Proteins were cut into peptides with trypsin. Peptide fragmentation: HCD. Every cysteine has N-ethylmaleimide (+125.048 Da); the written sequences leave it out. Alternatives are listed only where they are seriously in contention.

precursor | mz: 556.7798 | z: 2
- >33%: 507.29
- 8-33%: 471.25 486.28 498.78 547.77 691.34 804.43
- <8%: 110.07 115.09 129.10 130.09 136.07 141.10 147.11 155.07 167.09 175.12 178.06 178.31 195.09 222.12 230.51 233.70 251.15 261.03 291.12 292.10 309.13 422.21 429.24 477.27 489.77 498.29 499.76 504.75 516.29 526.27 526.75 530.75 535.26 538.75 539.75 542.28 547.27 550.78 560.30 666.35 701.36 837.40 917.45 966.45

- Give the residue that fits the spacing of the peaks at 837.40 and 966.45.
  For a gap of 129.05, the match is glutamate (E), with residue mass 129.04.

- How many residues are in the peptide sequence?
  10 residues in total.

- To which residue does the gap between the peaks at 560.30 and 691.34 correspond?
  The spacing of 131.04 matches methionine (M), whose residue mass is 131.04.

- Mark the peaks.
    147.11 y1
  560.30 y5
  691.34 y6
  804.43 y7
  471.25 y8^2+
  499.76 y9^2+
  309.13 b3
  422.21 b4
  666.35 b6
  837.40 b8
  966.45 b9
  129.10 y1-H2O
  130.09 y1-NH3
  542.28 y5-H2O
  291.12 b3-H2O
  292.10 b3-NH3
  547.77 precursor-H2O^2+
  110.07 immonium H

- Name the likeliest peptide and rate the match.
  NGHLMLNGEK
Confidence: 0.99
Not ruled out: -

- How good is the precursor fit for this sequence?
  The mass error is +0.6 ppm, as the calculated m/z is 556.7795.

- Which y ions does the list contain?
  y1, y5, y6, y7, y8 and y9.

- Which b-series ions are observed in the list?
  b3, b4, b6, b8 and b9.

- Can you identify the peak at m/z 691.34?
  m/z 691.34 is y6: the last 6 residues (MLNGEK), charge 1+.